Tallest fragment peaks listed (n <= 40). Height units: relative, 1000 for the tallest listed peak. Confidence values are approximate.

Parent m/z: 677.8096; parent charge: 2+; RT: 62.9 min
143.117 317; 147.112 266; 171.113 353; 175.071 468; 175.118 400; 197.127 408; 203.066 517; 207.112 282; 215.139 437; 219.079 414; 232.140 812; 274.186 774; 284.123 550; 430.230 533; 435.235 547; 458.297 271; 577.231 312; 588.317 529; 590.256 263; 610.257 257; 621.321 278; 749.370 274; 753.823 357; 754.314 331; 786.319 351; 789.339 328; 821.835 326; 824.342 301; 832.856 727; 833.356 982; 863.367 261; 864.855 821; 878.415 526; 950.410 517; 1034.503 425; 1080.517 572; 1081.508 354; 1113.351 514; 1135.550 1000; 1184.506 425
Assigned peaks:
147.112	y1
430.230	y4
590.256	y5
863.367	y7
950.410	y8
1184.506	y10
171.113	b2
143.117	a2
Peptide candidates:
* VASFSC[+57.0215]LC[+57.0215]PEGK | 99%
Modifications: carbamidomethylation on C6 and carbamidomethylation on C8
Share of listed intensity explained: 16%
Bond coverage: 6 of 11

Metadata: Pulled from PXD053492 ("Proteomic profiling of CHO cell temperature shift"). Taxonomy: Cricetulus griseus. Recorded for this sample: strain: CHO-K1 (monoclonal antibody producing); material: cells; medium: SFM-II; treatment: 37 °C (no shift). Cleavage enzyme: trypsin. Instrument = Orbitrap Eclipse; fragmentation = HCD.